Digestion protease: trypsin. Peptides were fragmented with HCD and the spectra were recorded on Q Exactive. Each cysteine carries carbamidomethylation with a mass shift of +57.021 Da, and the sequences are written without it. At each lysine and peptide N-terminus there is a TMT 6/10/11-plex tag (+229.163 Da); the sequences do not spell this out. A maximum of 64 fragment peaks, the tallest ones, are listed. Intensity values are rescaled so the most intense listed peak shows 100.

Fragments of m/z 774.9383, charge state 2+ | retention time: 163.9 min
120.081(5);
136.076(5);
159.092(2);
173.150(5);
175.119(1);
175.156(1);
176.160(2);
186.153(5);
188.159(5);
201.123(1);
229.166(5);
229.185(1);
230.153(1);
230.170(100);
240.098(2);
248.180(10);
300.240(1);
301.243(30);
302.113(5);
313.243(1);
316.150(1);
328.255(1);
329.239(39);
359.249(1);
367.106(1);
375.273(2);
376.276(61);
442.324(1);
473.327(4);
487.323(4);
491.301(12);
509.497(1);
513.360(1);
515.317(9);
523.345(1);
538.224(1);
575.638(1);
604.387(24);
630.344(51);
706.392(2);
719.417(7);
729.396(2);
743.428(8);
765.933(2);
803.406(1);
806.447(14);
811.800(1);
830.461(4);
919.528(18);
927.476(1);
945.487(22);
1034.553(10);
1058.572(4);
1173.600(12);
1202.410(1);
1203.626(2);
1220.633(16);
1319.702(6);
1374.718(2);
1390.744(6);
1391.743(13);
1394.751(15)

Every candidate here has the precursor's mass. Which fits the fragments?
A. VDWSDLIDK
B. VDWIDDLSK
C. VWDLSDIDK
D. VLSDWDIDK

Which one? C, VWDLSDIDK. How many b and y ions does each candidate match? 10 for A, 8 for B, 16 for C and 11 for D.

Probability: 99%
Ion assignments: 376.28 [y1+]; 491.30 [y2+]; 604.39 [y3+]; 719.42 [y4+]; 806.45 [y5+]; 919.53 [y6+]; 1034.55 [y7+]; 1220.63 [y8+]; 329.24 [b1+]; 515.32 [b2+]; 630.34 [b3+]; 743.43 [b4+]; 830.46 [b5+]; 945.49 [b6+]; 1058.57 [b7+]; 1173.60 [b8+]; 359.25 [y1-NH3+]; 927.48 [b6-H2O+]; 301.24 [a1+]; 487.32 [a2+]; 765.93 [precursor-H2O++]; 201.12 [internal LS]; 302.11 [internal WD]; 316.15 [internal DLS]; 159.09 [imm. W]; 230.17 [tag ion]